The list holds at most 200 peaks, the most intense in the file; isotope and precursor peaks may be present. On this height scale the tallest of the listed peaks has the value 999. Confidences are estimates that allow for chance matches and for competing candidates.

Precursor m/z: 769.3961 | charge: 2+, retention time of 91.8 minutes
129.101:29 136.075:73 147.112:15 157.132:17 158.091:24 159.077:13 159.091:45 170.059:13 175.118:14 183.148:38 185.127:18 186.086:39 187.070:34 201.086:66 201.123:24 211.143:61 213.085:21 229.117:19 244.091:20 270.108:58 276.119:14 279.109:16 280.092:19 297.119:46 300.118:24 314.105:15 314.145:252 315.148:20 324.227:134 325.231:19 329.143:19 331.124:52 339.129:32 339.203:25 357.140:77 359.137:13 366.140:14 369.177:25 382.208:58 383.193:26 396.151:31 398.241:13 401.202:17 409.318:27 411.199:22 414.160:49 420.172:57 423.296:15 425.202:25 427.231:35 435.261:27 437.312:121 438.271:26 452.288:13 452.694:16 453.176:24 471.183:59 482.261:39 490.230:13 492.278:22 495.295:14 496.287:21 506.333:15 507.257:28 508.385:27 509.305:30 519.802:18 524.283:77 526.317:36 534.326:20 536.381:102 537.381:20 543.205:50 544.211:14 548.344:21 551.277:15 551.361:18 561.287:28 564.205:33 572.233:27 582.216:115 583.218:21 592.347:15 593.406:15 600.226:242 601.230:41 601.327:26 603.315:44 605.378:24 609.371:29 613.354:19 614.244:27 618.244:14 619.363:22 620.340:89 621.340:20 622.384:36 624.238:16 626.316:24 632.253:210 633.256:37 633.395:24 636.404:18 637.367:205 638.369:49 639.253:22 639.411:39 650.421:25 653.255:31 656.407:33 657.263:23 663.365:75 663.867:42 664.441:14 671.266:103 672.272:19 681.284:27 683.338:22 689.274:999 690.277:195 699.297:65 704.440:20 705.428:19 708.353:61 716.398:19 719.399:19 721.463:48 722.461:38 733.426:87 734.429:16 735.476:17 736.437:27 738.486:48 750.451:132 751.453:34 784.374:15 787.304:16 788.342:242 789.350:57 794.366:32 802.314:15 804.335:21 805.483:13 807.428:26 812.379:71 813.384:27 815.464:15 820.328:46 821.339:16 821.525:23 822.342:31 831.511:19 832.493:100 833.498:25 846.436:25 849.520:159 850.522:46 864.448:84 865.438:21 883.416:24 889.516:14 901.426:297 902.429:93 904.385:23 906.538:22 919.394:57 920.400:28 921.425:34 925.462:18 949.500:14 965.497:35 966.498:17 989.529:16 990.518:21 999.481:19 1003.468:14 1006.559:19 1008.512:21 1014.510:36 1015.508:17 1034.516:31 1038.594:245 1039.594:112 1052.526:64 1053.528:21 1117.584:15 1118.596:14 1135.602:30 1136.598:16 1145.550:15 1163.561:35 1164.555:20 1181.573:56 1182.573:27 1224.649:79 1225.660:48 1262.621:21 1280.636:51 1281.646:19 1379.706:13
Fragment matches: y3 = 276.12, y5 = 420.17, y7 = 632.25, y8 = 689.27, y9 = 788.34, y10 = 901.43, y11 = 1014.51, y13 = 1224.65, b2 = 186.09, b3 = 314.15, b4 = 411.20, b5 = 524.28, b6 = 637.37, b7 = 750.45, b8 = 849.52, b9 = 906.54, y2-H2O = 201.09, y7-H2O = 614.24, y8-H2O = 671.27, y10-H2O = 883.42, b3-NH3 = 297.12, b5-NH3 = 507.26, b6-H2O = 619.36, b6-NH3 = 620.34, b7-NH3 = 733.43, b8-H2O = 831.51, b8-NH3 = 832.49, b9-NH3 = 889.52, a2 = 158.09, a5 = 496.29, a6 = 609.37, a7 = 722.46, a8 = 821.53, int(GE-CO) = 159.08, int(PL-CO) = 183.15, int(GE) = 187.07, int(PL) = 211.14, int(PD) = 213.09, int(GGE) = 244.09, int(GPD) = 270.11, int(PDS) = 300.12, int(PLL) = 324.23, int(SGGE) = 331.12, int(QPL) = 339.20, int(GPDS) = 357.14, int(VGPD) = 369.18, int(PDSGG) = 414.16, int(PLLL) = 437.31, int(QPLL) = 452.29, int(PLLLV) = 536.38, int(PDSGGE) = 543.21, int(PLLLVG) = 593.41, b3 13C = 315.15, int(PLL) 13C = 325.23, int(PLLLV) 13C = 537.38, int(PDSGGE) 13C = 544.21, b6-NH3 13C = 621.34, y7 13C = 633.26, b6 13C = 638.37, y8-H2O 13C = 672.27, y8 13C = 690.28, b7-NH3 13C = 734.43, b7 13C = 751.45, y9 13C = 789.35, b8-NH3 13C = 833.50, b8 13C = 850.52, y10 13C = 902.43, y11 13C = 1015.51, y13 13C = 1225.66
Best match: NAQPLLLVGPDSGGEA
ID confidence: 0.99
Modified residues: none
Chemical formula: C66H108N18O24
Calculated mass: 1536.7784 Da
Explained intensity: 56%
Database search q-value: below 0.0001
Observed mass: 1536.778 Da

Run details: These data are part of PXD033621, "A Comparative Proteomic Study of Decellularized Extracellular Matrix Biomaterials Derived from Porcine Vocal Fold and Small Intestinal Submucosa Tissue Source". The sample is from Sus scrofa. Sample details: material: vocal fold; treatment: native (not decellularized). The protease used was trypsin. Instrument of acquisition: Orbitrap Fusion.